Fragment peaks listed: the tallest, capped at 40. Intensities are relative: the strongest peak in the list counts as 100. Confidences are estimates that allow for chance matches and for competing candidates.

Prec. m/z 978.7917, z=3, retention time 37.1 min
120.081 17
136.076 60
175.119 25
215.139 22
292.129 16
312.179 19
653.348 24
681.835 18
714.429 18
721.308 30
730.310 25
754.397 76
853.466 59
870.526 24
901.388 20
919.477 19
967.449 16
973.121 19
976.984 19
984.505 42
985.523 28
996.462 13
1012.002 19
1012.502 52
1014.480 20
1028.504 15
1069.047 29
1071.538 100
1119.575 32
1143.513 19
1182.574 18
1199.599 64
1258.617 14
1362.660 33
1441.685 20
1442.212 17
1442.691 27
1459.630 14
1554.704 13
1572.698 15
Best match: EIGMDHFALENDSLYQSMVTNNLHR, probability 99%
Modifications: none
Calculated monoisotopic mass: 2933.3436 Da
Precursor mass error: +3.3 ppm
Matched intensity: 69%
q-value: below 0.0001
Protein: Coproporphyrinogen-III oxidase (Celly_2211, F0RFQ7)
Protein's organism: Cellulophaga lytica
Precursor neutral mass: 2933.353 Da
Labelled peaks: y1+ (175.119), y2+ (312.179), y5+ (653.348), y6+ (754.397), y7+ (853.466), y8+ (984.505), y9+ (1071.538), y10+ (1199.599), y11+ (1362.660), y11++ (681.835), b8+ (901.388), b9+ (1014.480), b10+ (1143.513), b13+ (1459.630), b13++ (730.310), b14+ (1572.698), y10-NH3+ (1182.574), b9-H2O+ (996.462), b13-H2O++ (721.308), b14-H2O+ (1554.704), a2+ (215.139), precursor-NH3+++ (973.121), int(YQ) (292.129), imm. F (120.081), imm. Y (136.076)

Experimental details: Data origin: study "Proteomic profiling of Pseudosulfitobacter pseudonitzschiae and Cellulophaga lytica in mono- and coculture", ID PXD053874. Organisms in this study: Cellulophaga lytica and Pseudosulfitobacter pseudonitzschiae. The sample: material: cells from agar colonies; medium: RMAR agar (1.2% agar). The protease here was trypsin. Acquisition details: instrument Orbitrap Exploris 480, fragmentation HCD.